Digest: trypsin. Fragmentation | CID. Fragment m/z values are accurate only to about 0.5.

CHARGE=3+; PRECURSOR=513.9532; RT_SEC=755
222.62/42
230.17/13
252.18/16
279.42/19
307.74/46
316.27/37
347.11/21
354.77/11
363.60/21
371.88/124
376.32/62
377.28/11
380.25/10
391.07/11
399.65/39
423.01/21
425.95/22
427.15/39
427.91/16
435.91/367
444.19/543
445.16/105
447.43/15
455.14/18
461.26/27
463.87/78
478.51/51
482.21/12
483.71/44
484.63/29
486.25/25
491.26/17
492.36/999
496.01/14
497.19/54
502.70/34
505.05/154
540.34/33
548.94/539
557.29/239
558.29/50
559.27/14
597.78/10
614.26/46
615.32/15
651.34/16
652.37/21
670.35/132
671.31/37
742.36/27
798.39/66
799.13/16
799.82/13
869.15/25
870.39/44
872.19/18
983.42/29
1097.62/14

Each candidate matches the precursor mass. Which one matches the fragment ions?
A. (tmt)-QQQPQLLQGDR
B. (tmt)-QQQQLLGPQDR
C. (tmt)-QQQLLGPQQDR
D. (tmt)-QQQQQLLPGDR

D
Matched ions (b and y): 4 for A, 6 for B, 3 for C and 14 for D.

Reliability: 99%
Matched peaks: b6++ at 492.36 | y4+ at 444.19 | b7++ at 548.94 | b5++ at 435.91 | y5+ at 557.29 | y6+ at 670.35 | b4++ at 371.88 | y4+ iso1 at 445.16 | y8++ at 463.87 | y7+ at 798.39 | y5+ iso1 at 558.29 | b3+ at 614.26 | b5+ at 870.39 | y4++ at 222.62 | y7++ at 399.65 | y6+ iso1 at 671.31 | b6+ at 983.42 | b4+ at 742.36 | b2+ at 486.25 | y6-H2O+ at 652.37 | y3+ at 347.11 | b3+ iso1 at 615.32